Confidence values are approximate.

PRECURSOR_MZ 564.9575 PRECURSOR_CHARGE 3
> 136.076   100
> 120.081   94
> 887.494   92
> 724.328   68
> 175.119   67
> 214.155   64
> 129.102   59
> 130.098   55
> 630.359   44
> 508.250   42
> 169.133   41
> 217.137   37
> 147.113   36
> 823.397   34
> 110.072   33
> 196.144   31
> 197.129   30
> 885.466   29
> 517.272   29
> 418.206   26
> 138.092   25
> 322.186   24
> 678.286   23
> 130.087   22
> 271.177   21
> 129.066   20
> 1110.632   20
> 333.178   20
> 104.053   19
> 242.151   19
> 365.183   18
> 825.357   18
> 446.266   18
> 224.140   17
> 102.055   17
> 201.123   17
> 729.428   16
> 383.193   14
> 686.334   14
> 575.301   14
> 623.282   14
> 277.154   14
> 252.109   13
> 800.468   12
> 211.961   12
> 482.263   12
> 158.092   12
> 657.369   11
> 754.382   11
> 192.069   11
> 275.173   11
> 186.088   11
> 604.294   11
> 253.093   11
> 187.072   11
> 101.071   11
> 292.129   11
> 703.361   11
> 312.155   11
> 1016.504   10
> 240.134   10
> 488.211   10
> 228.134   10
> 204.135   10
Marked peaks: {"y1": 175.119, "y2": 322.186, "y4": 508.250, "y5": 623.282, "y6": 724.328, "y7": 823.397, "y10++": 575.301, "b6": 657.369, "b13++": 686.334, "y1-NH3": 158.092, "b2-NH3": 240.134, "b2-H2O++": 120.081, "b7-NH3": 754.382, "a1": 101.071, "Imm-E": 102.055}
Peptide matches:
* QKETGLNVVTDGEFR (very high)
Cleavages seen: 8 of 14

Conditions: organism=Bacillus subtilis subsp. subtilis str. 168. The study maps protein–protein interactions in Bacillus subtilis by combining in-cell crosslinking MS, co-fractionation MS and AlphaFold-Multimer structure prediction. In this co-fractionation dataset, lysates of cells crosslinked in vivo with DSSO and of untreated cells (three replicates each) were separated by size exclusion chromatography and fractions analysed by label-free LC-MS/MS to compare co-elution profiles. Sample details: strain: 168. Enzymatic digestion was performed using trypsin. Run on Q Exactive.